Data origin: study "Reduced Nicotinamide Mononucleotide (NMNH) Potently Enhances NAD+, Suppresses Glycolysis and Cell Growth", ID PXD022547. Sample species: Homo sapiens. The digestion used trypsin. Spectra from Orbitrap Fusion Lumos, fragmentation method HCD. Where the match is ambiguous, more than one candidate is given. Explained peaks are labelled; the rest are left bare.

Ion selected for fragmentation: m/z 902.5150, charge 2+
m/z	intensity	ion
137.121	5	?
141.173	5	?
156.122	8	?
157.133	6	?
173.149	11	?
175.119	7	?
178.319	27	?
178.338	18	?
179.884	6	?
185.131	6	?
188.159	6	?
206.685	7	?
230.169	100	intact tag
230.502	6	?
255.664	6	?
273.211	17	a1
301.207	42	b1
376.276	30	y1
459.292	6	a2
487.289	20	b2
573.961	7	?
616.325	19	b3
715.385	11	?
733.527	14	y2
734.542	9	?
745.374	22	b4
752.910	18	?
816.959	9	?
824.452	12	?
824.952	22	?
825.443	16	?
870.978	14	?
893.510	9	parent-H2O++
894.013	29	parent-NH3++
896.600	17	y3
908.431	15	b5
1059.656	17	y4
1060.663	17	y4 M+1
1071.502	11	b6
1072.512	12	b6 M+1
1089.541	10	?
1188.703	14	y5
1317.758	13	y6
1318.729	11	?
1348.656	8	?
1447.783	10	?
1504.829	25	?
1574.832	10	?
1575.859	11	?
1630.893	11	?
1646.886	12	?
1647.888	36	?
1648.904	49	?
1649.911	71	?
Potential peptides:
1. [TMT6plex]-AWEEYYK[TMT6plex]K[TMT6plex] (very high, 99%)
Theoretical neutral mass: 1803.0176 Da
Explained intensity: 46%